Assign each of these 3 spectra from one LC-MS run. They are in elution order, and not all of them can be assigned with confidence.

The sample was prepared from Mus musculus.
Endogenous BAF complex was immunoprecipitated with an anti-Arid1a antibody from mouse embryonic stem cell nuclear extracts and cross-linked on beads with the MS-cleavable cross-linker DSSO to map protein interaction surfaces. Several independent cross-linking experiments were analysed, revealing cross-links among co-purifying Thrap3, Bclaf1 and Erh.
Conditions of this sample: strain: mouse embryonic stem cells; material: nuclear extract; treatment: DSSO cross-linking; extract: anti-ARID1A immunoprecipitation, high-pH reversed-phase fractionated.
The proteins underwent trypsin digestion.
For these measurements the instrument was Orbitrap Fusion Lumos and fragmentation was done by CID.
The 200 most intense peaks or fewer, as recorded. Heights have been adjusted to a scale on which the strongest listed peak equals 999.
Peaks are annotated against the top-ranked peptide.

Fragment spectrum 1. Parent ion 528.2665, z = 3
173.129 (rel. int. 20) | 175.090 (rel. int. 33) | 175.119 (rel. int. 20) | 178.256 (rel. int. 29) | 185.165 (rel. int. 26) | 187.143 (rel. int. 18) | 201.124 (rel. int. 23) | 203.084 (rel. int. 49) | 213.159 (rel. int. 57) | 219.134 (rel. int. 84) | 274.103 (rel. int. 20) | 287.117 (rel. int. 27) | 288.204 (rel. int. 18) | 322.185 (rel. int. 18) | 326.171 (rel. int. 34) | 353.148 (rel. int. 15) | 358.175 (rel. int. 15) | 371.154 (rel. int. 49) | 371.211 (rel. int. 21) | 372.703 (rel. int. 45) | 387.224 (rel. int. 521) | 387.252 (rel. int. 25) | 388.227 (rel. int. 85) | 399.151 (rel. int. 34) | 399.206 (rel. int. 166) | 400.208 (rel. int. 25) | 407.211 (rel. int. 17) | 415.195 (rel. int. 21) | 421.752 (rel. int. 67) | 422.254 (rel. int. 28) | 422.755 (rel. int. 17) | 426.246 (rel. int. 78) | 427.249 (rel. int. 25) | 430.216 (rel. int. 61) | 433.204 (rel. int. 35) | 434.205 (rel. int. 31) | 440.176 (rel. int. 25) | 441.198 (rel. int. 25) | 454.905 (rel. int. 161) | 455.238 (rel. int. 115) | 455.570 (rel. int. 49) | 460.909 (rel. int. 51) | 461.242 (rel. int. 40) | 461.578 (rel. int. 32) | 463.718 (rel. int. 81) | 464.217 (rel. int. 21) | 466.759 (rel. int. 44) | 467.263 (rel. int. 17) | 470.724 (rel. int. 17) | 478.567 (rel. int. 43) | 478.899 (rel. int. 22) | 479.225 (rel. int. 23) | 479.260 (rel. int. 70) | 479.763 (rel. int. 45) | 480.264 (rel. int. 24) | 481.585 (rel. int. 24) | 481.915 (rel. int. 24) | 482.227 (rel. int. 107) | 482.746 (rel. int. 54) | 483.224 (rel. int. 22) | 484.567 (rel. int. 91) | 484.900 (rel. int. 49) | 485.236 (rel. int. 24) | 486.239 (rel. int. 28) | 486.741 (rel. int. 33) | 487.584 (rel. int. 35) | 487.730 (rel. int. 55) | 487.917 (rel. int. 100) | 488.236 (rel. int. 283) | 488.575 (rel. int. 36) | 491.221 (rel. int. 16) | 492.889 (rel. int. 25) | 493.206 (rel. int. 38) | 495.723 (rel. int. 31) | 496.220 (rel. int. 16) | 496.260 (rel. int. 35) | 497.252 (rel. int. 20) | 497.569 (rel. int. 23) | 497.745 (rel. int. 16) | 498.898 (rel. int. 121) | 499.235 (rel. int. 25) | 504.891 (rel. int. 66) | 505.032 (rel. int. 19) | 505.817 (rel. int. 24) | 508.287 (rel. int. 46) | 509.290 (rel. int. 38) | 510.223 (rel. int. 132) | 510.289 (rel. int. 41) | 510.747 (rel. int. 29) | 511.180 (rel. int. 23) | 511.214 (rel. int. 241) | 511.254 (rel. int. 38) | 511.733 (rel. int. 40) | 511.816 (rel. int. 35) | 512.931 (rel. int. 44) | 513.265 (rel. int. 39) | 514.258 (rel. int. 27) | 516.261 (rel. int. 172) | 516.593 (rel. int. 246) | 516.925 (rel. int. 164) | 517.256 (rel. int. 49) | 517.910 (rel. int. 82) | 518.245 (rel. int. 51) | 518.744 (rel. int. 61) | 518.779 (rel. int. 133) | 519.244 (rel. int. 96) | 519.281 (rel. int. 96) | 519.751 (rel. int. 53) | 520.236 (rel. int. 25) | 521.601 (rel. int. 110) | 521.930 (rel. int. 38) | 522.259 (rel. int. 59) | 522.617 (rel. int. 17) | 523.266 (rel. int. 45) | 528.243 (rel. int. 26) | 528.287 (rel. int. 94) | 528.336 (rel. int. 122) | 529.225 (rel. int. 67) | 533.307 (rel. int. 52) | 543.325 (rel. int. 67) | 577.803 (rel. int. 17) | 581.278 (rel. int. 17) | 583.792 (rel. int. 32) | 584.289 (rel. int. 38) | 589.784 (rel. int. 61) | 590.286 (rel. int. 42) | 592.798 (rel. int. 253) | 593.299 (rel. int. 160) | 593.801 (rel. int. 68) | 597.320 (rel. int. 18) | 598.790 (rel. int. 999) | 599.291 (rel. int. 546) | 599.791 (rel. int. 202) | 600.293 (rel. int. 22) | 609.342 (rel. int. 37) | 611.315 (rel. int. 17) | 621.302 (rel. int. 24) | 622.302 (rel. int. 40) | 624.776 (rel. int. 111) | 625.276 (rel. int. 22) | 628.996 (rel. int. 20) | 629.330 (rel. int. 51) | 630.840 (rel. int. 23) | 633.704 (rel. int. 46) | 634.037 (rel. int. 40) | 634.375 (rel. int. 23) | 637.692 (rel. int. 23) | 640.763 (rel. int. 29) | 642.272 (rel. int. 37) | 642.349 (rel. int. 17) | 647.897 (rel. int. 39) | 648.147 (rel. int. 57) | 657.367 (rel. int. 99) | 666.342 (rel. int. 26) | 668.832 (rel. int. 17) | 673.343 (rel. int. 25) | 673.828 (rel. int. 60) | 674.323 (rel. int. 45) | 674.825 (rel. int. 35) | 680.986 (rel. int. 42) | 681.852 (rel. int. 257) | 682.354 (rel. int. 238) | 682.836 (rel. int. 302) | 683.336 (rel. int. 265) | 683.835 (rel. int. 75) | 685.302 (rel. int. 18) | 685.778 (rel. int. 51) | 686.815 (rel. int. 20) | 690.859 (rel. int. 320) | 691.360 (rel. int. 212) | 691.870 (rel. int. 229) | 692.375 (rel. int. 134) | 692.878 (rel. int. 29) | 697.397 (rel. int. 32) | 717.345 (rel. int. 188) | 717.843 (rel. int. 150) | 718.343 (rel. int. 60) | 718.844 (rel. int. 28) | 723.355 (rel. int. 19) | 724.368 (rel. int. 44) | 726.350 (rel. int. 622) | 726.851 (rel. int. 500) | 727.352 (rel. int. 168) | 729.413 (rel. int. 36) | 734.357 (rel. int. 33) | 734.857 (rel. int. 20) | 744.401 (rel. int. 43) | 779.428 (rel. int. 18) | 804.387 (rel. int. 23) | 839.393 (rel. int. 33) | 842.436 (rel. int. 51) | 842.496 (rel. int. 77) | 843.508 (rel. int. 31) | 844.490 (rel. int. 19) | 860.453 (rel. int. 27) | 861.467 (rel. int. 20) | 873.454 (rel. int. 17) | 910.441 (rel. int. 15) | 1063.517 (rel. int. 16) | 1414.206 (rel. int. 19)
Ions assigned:
  175.09 a2
  201.12 y2-H2O
  203.08 b2
  219.13 y2
  326.17 internal PLD
  371.21 a4
  372.70 y7 2+
  387.22 y4
  388.23 y4 iso1
  399.21 b4
  400.21 b4 iso1
  430.22 y8 2+
  441.20 internal PLDD
  455.24 internal SNRP
  460.91 y13 3+
  461.24 y13 3+ iso1
  461.58 y13 3+ iso2
  487.73 y9 2+
  496.26 b5
  522.26 parent-H2O 3+
  543.33 y5
  583.79 y11-H2O 2+
  584.29 y11-NH3 2+
  589.78 b11-H2O 2+
  590.29 b11-H2O 2+ iso1
  592.80 y11 2+
  593.30 y11 2+ iso1
  593.80 y11 2+ iso2
  598.79 b11 2+
  599.29 b11 2+ iso1
  599.79 b11 2+ iso2
  600.29 b11 2+ iso3
  609.34 b6
  642.27 internal PLDDSN
  657.37 y6
  673.83 b13-H2O 2+
  681.85 y13-H2O 2+
  682.35 y13-H2O 2+ iso1
  682.84 b13 2+
  683.34 b13 2+ iso1
  683.84 b13 2+ iso2
  690.86 y13 2+
  691.36 y13 2+ iso1
  717.35 b14-H2O 2+
  717.84 b14-H2O 2+ iso1
  718.34 b14-H2O 2+ iso2
  718.84 b14-H2O 2+ iso3
  724.37 b7
  726.35 b14 2+
  726.85 b14 2+ iso1
  727.35 b14 2+ iso2
  744.40 y7
  839.39 b8
Top candidate: MAPVPLDDSNRPASL (almost certain)
Chemical formula: C67H111N19O23S
Protein's organism: Mus musculus

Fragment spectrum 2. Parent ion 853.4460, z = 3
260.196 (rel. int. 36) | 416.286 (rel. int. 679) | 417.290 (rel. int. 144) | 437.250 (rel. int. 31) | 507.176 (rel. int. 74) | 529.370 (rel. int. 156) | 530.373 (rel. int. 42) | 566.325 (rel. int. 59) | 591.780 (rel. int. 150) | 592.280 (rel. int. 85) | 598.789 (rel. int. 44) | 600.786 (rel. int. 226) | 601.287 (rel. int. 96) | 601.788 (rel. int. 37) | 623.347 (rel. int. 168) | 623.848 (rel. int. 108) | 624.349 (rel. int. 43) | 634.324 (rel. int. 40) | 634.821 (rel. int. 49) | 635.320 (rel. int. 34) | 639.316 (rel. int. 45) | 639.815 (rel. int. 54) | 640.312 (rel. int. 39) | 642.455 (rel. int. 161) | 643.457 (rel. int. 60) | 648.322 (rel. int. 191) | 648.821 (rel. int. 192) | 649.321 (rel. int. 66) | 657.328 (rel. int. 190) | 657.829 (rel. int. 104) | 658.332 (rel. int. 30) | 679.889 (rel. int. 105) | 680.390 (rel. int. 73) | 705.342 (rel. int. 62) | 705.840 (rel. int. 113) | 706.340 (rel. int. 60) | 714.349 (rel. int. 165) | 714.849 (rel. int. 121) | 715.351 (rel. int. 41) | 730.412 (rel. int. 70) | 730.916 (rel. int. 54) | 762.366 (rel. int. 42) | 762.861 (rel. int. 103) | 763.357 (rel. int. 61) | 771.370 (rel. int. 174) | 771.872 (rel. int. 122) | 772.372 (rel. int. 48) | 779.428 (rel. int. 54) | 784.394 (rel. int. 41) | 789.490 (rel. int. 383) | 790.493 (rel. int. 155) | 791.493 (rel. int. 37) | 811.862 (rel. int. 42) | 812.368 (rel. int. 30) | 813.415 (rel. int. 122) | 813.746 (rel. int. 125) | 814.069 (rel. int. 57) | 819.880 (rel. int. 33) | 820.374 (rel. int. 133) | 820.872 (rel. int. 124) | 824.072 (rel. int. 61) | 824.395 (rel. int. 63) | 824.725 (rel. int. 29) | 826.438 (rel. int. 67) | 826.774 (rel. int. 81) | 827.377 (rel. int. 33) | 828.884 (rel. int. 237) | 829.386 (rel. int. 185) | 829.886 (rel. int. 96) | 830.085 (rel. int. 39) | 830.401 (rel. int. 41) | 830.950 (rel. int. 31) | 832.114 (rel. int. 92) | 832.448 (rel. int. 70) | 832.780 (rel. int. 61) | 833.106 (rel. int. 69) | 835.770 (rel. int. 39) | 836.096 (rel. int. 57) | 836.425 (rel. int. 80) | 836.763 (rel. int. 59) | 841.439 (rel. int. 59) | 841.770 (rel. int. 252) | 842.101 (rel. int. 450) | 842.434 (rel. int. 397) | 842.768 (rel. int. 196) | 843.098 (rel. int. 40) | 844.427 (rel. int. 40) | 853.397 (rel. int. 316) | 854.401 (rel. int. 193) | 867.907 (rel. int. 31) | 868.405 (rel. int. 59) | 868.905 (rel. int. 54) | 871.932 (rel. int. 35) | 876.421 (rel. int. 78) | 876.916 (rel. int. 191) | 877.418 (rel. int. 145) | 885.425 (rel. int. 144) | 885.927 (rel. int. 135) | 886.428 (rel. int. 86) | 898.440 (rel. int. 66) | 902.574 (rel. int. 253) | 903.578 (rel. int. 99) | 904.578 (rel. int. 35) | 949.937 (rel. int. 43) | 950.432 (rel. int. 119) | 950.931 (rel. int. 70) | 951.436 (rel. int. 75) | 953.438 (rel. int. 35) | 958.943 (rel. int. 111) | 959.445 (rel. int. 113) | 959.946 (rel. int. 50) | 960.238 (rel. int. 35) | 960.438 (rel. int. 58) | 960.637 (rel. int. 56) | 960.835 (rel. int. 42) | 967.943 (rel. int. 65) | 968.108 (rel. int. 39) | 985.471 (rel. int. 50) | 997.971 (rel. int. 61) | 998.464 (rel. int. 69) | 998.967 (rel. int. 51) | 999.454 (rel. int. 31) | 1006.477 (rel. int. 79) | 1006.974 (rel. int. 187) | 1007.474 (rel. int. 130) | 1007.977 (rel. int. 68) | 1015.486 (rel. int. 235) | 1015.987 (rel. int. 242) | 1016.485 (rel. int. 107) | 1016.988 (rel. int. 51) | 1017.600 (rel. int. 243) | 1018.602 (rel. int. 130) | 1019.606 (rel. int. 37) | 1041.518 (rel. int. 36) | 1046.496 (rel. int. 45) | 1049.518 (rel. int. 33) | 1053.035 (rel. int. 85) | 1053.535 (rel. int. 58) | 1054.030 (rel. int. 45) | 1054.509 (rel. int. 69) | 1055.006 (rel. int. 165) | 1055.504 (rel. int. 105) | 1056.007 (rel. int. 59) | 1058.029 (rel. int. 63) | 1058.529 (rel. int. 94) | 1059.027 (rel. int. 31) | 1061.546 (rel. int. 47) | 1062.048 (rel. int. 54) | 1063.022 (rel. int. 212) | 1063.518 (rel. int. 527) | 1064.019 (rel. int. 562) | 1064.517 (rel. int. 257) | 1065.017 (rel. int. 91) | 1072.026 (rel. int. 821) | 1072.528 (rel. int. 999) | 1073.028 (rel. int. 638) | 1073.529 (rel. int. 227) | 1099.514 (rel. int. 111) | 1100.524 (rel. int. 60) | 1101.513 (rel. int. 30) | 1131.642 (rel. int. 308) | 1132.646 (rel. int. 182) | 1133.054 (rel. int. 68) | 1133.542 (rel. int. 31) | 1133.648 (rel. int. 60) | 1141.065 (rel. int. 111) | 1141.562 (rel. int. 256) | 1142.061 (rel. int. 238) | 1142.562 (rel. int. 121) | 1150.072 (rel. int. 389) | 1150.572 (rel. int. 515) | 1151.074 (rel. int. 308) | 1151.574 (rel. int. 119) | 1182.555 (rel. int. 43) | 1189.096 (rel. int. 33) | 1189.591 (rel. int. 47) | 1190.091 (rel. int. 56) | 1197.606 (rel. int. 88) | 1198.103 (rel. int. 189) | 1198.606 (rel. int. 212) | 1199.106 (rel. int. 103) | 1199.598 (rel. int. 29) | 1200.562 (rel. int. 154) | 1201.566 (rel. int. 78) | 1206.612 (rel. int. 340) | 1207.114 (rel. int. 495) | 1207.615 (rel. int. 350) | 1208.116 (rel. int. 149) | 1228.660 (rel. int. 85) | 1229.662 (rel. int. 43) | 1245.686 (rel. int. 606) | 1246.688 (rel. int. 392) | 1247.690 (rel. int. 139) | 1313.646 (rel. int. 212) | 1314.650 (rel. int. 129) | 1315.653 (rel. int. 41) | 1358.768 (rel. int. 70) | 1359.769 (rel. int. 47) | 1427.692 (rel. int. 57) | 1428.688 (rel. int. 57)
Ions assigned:
  260.20 y2
  416.29 y3
  417.29 y3 iso1
  437.25 b4
  529.37 y4
  530.37 y4 iso1
  566.33 y9 2+
  591.78 b11-H2O 2+
  592.28 b11-H2O 2+ iso1
  600.79 b11 2+
  601.29 b11 2+ iso1
  601.79 b11 2+ iso2
  623.35 y10 2+
  623.85 y10 2+ iso1
  624.35 y10 2+ iso2
  642.46 y5
  643.46 y5 iso1
  648.32 b12-H2O 2+
  648.82 b12-H2O 2+ iso1
  649.32 b12-H2O 2+ iso2
  657.33 b12 2+
  657.83 b12 2+ iso1
  658.33 b12 2+ iso2
  679.89 y11 2+
  680.39 y11 2+ iso1
  705.34 b13-H2O 2+
  705.84 b13-NH3 2+
  706.34 b13-NH3 2+ iso1
  714.35 b13 2+
  714.85 b13 2+ iso1
  715.35 b13 2+ iso2
  730.41 y12 2+
  730.92 y12 2+ iso1
  762.37 b14-H2O 2+
  762.86 b14-NH3 2+
  763.36 b14-NH3 2+ iso1
  771.37 b14 2+
  771.87 b14 2+ iso1
  772.37 b14 2+ iso2
  784.39 b7
  789.49 y6
  790.49 y6 iso1
  791.49 y6 iso2
  819.88 b15-H2O 2+
  820.37 b15-NH3 2+
  820.87 b15-NH3 2+ iso1
  828.88 b15 2+
  829.39 b15 2+ iso1
  829.89 b15 2+ iso2
  830.95 y14 2+
  832.11 parent-CH4SO 3+
  832.45 parent-CH4SO 3+ iso1
  832.78 parent-CH4SO 3+ iso2
  876.42 b16-H2O 2+
  876.92 b16-NH3 2+
  877.42 b16-NH3 2+ iso1
  885.43 b16 2+
  885.93 b16 2+ iso1
  886.43 b16 2+ iso2
  898.44 b8
  902.57 y7
  903.58 y7 iso1
  904.58 y7 iso2
  949.94 b17-H2O 2+
  950.43 b17-NH3 2+
  950.93 b17-NH3 2+ iso1
  951.44 b17-NH3 2+ iso2
  958.94 b17 2+
  959.45 b17 2+ iso1
  959.95 b17 2+ iso2
  985.47 b9
  1006.48 b18-H2O 2+
  1006.97 b18-NH3 2+
  1007.47 b18-NH3 2+ iso1
  1007.98 b18-NH3 2+ iso2
  1015.49 b18 2+
  1015.99 b18 2+ iso1
  1016.49 b18 2+ iso2
  1016.99 b18 2+ iso3
  1017.60 y8
  1018.60 y8 iso1
  1019.61 y8 iso2
  1053.04 y18-NH3 2+
  1053.54 y18-NH3 2+ iso1
  1054.03 y18-NH3 2+ iso2
  1061.55 y18 2+
  1062.05 y18 2+ iso1
  1063.02 b19-H2O 2+
  1063.52 b19-NH3 2+
  1064.02 b19-NH3 2+ iso1
  1064.52 b19-NH3 2+ iso2
  1065.02 b19-NH3 2+ iso3
  1072.03 b19 2+
  1072.53 b19 2+ iso1
  1073.03 b19 2+ iso2
  1073.53 b19 2+ iso3
  1099.51 b10
  1100.52 b10 iso1
  1131.64 y9
  1132.65 y9 iso1
  1133.65 y9 iso2
  1141.07 b20-H2O 2+
  1141.56 b20-NH3 2+
  1142.06 b20-NH3 2+ iso1
  1142.56 b20-NH3 2+ iso2
  1150.07 b20 2+
  1150.57 b20 2+ iso1
  1151.07 b20 2+ iso2
  1151.57 b20 2+ iso3
  1182.56 b11-H2O
  1197.61 b21-H2O 2+
  1198.10 b21-NH3 2+
  1198.61 b21-NH3 2+ iso1
  1199.11 b21-NH3 2+ iso2
  1199.60 b21-NH3 2+ iso3
  1200.56 b11
  1201.57 b11 iso1
  1206.61 b21 2+
  1207.11 b21 2+ iso1
  1207.62 b21 2+ iso2
  1208.12 b21 2+ iso3
  1228.66 y10-NH3
  1229.66 y10-NH3 iso1
  1245.69 y10
  1246.69 y10 iso1
  1247.69 y10 iso2
  1313.65 b12
  1314.65 b12 iso1
  1315.65 b12 iso2
  1358.77 y11
  1359.77 y11 iso1
  1427.69 b13
  1428.69 b13 iso1
Top candidate: SIVHPSYNSNTLNNDIM[+15.9949]LIK[+27.9949]LK (highly likely)
Chemical formula: C112H184N30O36S
Protein's organism: Bos taurus

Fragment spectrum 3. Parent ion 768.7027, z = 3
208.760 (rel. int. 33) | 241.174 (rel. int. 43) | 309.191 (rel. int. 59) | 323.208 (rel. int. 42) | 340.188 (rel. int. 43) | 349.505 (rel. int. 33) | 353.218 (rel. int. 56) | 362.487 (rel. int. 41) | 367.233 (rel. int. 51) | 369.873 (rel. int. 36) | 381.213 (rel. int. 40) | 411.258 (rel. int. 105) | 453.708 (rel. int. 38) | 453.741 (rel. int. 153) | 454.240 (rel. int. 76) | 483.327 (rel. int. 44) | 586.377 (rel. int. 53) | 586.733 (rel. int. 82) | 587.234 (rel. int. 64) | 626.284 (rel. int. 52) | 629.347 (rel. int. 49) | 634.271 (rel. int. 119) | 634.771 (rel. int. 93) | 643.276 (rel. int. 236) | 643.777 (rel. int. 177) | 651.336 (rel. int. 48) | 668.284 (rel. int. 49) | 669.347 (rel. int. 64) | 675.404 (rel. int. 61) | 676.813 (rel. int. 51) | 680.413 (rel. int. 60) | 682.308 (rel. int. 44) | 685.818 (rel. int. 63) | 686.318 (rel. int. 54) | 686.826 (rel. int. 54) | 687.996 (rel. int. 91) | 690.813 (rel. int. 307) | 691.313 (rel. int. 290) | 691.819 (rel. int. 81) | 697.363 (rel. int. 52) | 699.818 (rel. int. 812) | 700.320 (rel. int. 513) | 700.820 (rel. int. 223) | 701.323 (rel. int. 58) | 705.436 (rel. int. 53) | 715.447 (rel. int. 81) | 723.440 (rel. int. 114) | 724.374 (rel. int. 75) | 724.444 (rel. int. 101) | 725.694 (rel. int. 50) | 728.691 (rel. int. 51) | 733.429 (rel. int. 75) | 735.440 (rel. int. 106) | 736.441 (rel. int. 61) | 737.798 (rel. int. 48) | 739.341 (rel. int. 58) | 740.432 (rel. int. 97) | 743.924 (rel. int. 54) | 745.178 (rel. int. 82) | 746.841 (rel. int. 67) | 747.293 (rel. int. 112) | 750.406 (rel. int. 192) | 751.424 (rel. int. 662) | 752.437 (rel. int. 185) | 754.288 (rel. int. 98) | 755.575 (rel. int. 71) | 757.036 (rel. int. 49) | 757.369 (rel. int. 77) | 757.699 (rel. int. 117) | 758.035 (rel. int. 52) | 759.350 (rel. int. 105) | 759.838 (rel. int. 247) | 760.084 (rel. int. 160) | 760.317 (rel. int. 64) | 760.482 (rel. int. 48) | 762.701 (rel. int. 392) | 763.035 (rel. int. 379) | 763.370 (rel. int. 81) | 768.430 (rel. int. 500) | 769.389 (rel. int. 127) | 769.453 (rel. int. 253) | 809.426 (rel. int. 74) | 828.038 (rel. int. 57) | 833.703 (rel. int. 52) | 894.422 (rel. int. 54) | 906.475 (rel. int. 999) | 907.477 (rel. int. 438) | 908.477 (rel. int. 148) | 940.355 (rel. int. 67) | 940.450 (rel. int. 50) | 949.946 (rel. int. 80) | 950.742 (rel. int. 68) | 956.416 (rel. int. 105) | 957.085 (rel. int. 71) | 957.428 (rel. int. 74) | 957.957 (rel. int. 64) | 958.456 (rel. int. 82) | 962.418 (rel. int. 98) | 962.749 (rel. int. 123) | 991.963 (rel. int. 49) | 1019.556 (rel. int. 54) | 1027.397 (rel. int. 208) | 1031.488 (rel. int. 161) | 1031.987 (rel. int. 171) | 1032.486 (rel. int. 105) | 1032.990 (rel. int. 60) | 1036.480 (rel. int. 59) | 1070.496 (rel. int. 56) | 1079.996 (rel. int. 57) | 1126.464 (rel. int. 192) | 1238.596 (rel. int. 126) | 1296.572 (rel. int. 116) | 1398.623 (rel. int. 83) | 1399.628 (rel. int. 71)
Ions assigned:
  453.74 y8 2+
  454.24 y8 2+ iso1
  688.00 y17 3+
  725.69 y18 3+
  762.70 parent-H2O 3+
  763.04 parent-H2O 3+ iso1
  763.37 parent-H2O 3+ iso2
  809.43 y7
  906.48 y8
  907.48 y8 iso1
  908.48 y8 iso2
  957.96 y16 2+
  958.46 y16 2+ iso1
  1019.56 y9
  1031.49 y17 2+
  1031.99 y17 2+ iso1
  1032.49 y17 2+ iso2
  1032.99 y17 2+ iso3
  1398.62 b11
  1399.63 b11 iso1
Top candidate: ELFQEMNIELIPPYMIASK + a calcium ion in place of two protons (+37.947 Da) (site open) (about even)